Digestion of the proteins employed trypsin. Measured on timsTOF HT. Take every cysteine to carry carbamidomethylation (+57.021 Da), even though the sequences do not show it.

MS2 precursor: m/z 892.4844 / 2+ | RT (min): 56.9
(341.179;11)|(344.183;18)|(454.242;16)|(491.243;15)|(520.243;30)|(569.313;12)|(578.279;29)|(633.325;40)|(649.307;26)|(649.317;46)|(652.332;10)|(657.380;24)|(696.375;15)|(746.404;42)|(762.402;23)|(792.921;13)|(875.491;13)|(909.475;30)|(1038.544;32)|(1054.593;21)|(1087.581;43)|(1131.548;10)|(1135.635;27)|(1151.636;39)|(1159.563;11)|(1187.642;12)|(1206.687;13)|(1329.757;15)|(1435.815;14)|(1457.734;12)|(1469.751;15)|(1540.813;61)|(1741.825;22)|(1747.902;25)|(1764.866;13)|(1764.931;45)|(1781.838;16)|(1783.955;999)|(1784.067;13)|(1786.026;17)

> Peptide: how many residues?
Peptide length = 15 residues.

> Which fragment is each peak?
491.243: y4; 520.243: b4; 578.279: y5; 633.325: b5; 649.317: y6; 746.404: b6; 762.402: y7; 875.491: y8; 909.475: b7; 1038.544: y9; 1135.635: b9; 1151.636: y10; 1206.687: b10; 1783.955: precursor

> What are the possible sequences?
KEFDLLYLLASNTEK - high

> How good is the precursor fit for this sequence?
Theory gives m/z 892.4775; the error is then +7.8 ppm.